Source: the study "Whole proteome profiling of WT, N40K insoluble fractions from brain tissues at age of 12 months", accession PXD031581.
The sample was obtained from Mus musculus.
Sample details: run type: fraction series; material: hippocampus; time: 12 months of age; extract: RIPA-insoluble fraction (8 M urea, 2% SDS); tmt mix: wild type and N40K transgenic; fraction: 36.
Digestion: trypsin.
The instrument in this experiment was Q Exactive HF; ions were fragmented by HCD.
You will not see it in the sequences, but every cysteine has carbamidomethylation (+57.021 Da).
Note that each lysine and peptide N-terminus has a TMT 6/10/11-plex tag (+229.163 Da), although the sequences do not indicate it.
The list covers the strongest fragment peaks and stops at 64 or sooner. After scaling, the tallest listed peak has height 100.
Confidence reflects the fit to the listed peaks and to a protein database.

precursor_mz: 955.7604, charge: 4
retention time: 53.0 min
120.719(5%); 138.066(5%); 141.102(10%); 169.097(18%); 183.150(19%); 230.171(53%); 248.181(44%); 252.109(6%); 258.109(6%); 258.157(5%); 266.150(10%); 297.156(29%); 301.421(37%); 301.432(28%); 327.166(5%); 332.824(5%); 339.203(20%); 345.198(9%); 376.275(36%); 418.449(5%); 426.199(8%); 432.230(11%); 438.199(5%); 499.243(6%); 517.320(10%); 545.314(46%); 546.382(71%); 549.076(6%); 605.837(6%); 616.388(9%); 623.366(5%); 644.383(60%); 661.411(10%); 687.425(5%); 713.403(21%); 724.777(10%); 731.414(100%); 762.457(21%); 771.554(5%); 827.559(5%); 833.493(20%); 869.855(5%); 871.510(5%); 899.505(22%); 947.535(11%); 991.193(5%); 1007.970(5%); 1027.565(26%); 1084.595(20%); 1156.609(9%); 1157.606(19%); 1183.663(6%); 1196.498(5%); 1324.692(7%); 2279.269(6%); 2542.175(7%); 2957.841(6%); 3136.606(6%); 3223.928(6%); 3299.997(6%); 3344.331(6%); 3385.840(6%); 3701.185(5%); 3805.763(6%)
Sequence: N(deam)SLVSPAQEPAPLQTAM(ox)EPQTTVVHNATDGIK (tentative, 50%); or N(deam)SLVSPAQEPAP(ox)LQTAMEPQTTVVHNATDGIK (speculative, 20%); or N(deam)SLVSPAQEPAPLQTAMEP(ox)QTTVVHNATDGIK (speculative, 20%)
Source protein: Calcium/calmodulin-dependent protein kinase type II subunit gamma (Camk2g, Q923T9) | Position in protein: 348-379
Interpreted peaks for the leading candidate: 141.102: int PA-CO, 169.097: int PA, 230.171: whole tag, 252.109: int HN, 258.109: int QE, 266.150: int PAP, 297.156: int PAQ, 327.166: int PQT, 339.203: int PLQ, 345.198: b1, 376.275: y1, 426.199: int PAQE, 432.230: b2, 517.320: a3, 545.314: b3, 546.382: y3, 616.388: a4, 644.383: b4, 661.411: y4, 713.403: b5-H2O, 731.414: b5, 762.457: y5, 833.493: y6, 871.510: a7, 899.505: b7, 947.535: y7, 1027.565: b8, 1084.595: y8, 1156.609: b9, 1183.663: y9, 1324.692: b11